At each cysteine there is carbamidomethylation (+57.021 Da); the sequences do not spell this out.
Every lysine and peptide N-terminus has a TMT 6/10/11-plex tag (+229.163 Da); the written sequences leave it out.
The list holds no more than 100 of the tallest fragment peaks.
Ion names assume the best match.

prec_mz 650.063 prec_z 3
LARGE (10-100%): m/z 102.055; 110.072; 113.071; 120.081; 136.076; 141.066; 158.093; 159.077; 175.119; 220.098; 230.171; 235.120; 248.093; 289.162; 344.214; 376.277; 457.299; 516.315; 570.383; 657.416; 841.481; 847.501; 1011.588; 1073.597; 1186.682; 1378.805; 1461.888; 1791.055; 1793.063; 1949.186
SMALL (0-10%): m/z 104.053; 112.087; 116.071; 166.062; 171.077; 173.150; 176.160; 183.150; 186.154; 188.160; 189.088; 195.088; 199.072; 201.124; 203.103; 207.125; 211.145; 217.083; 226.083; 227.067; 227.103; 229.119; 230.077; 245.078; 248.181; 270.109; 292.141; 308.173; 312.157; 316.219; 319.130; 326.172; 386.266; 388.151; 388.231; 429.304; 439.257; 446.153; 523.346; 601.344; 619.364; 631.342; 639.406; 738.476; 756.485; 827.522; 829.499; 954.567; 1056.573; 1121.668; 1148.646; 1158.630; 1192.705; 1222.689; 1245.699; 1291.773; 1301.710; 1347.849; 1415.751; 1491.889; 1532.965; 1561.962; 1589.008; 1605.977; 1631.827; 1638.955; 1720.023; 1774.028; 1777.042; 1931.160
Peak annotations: y(1) 175.12 | y(3) 289.16 | y(4) 388.23 | y(6) 601.34 | y(8) 1121.67 | y(9) 1192.71 | y(10) 1291.77 | y(11) 1378.81 | y(12) 1491.89 | b(1) 344.21 | b(2) 457.30 | b(3) 570.38 | b(4) 657.42 | b(5) 756.49 | b(6) 827.52 | b(8) 1347.85 | b(9) 1461.89 | y(1)-NH3 158.09 | b(4)-H2O 639.41 | b(5)-H2O 738.48 | a(1) 316.22 | a(2) 429.30 | Imm-R-NH3 112.09 | Imm-Y 136.08 | tag ion 230.17
Possible identities:
* NLLSVAYKNVVGGR [confident]
Modifications: only the fixed ones | Monoisotopic mass: 1947.1671 Da | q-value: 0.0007 | Protein: 14-3-3 protein theta (YWHAQ, P27348) | Protein positions: 42-55 | Protein's organism: Homo sapiens | Observed mass: 1947.167 Da | Residues the ladder does not order: Y7-K8

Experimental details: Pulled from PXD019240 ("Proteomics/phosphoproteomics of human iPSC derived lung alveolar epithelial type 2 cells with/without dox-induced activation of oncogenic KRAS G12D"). Origin (species): Homo sapiens. Sample conditions: strain: iPSC line with NKX2-1 GFP and SFTPC tdTomato reporters; material: iPSC-derived alveolar epithelial type 2 cells; genotype: doxycycline-inducible KRAS G12D in AAVS1; extract: whole proteome; tmt mix: doxycycline vs vehicle. Proteins were cut into peptides with trypsin. The instrument used was Q Exactive HF-X. Where isotope peaks gave a fragment's charge, it was converted to its singly charged m/z.